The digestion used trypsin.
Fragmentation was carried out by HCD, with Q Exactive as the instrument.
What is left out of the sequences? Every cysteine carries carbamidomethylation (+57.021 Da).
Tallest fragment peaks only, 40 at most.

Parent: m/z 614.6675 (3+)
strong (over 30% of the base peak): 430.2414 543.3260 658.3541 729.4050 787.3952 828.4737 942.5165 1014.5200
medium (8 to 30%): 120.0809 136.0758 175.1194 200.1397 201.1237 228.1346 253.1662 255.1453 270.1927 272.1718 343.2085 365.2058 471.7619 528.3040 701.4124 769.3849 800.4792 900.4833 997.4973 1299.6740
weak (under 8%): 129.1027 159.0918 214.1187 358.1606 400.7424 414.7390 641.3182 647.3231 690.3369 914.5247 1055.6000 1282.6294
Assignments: 120.0809 [imm. F]; 175.1194 [y1]; 200.1397 [internal-NL-CO]; 201.1237 [internal-IS]; 214.1187 [internal-VN]; 228.1346 [internal-NL]; 253.1662 [b2-NH3]; 255.1453 [y2-NH3]; 270.1927 [b2]; 272.1718 [y2]; 343.2085 [y3]; 358.1606 [internal-LED]; 365.2058 [b7 2+]; 414.7390 [b8 2+]; 430.2414 [y4]; 471.7619 [b9 2+]; 528.3040 [b10 2+]; 543.3260 [y5]; 701.4124 [a7]; 729.4050 [b7]; 769.3849 [y7-H2O]; 787.3952 [y7]; 800.4792 [a8]; 828.4737 [b8]; 900.4833 [y8]; 914.5247 [a9]; 942.5165 [b9]; 997.4973 [y9-NH3]; 1014.5200 [y9]; 1055.6000 [b10]; 1299.6740 [b12]
Possible peptides:
- LRPSFGAVNLEDISAPR	99%
PTMs: none; Theoretical neutral mass: 1840.9795 Da; Error: +0.6 ppm; Share of listed intensity explained: 83%; Order taken from the database: L1-R2, P3-A7, E11-D12